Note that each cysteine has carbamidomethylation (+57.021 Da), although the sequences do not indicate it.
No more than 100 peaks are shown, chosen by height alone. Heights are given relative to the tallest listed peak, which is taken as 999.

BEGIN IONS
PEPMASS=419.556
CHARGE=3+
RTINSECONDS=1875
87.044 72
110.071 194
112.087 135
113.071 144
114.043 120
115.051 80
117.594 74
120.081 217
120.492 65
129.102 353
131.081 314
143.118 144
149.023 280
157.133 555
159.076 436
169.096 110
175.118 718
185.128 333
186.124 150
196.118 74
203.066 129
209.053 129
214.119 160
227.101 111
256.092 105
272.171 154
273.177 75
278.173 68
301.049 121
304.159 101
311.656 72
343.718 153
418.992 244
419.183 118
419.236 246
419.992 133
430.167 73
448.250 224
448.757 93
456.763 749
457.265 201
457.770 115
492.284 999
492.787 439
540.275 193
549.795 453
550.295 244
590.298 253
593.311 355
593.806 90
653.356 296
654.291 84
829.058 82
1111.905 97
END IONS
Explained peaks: 112.087 -> imm(R-NH3) | 131.081 -> a2 | 159.076 -> b2 | 169.096 -> int. AP | 175.118 -> y1 | 203.066 -> int. SD | 227.101 -> int. PE | 256.092 -> b3-H2O | 343.718 -> y5 2+ | 448.250 -> y7-NH3 2+ | 456.763 -> y7 2+ | 457.265 -> y7 2+ M+1 | 457.770 -> y7 2+ M+2 | 492.284 -> y8 2+ | 492.787 -> y8 2+ M+1 | 549.795 -> y9 2+ | 550.295 -> y9 2+ M+1 | 593.311 -> y10 2+
Best match: ASDAPEEILRR
Est. probability: 0.99
Modifications: none; Formula: C52H89N17O19; Monoisotopic mass: 1255.6521 Da; Backbone bonds with an ion: 6 of 10; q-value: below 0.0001; Protein match: Guanylate kinase (gmk, A0A0K2GC13); Organism: Nitrospira moscoviensis; Observed mass: 1255.646 Da

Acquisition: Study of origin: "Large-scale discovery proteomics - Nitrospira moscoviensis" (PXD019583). Sample: Nitrospira moscoviensis. Sample conditions: run type: fraction series; strain: M-1; genome: NZ_CP011801.1; material: cells; medium: NOB mineral salts medium with nitrite; setting: membrane bioreactor, steady state; extract: soluble protein fraction, high pH reversed-phase fractionated; fraction: high pH fraction 8. Protein digestion was performed with trypsin. For these measurements the instrument was Q Exactive.